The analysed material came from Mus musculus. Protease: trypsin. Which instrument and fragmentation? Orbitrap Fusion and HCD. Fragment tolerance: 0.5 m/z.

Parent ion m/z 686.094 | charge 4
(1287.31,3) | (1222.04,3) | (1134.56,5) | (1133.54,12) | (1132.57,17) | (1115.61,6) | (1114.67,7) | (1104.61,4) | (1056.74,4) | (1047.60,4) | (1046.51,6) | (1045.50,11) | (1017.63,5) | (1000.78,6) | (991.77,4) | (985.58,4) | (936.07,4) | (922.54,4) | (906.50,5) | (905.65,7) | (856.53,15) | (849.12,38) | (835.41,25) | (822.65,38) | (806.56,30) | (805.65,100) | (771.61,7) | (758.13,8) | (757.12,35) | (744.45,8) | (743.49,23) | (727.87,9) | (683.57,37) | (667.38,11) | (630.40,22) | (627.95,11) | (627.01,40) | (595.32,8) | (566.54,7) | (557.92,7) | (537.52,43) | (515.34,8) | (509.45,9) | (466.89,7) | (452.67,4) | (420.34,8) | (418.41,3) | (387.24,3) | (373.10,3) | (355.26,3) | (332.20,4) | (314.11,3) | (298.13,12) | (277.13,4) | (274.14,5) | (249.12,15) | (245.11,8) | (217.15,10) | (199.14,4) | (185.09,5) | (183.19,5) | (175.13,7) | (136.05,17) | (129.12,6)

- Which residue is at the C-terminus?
  R, arginine.

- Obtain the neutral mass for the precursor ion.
  Computed: 2740.347 Da. Method: (m/z − 1.00728) × 4.

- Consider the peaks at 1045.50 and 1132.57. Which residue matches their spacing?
  Observed 87.07, residue mass 87.03, matched to serine (S).

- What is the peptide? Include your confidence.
  YISREEGPLSPFLGQLDEDYRTR (very high)

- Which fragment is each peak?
  y13^2 (805.65) | y13^3 (537.52) | y10^2 (627.01) | y21^3 (822.65) | y14^2 (849.12) | y11^2 (683.57) | y12^2 (757.12) | b7 (835.41) | b10 (1132.57) | imm. Y (136.05) | a2 (249.12) | b22^3 (856.53) | b10 isotope (1133.54) | y4^2 (298.13) | b9 (1045.50) | y4 (595.32) | y6^2 (420.34) | y1 (175.13) | b8^2 (466.89) | b10-H2O (1114.67) | y15^2 (905.65) | b9 isotope (1046.51) | b2 (277.13) | a10 (1104.61) | b7^2 (418.41)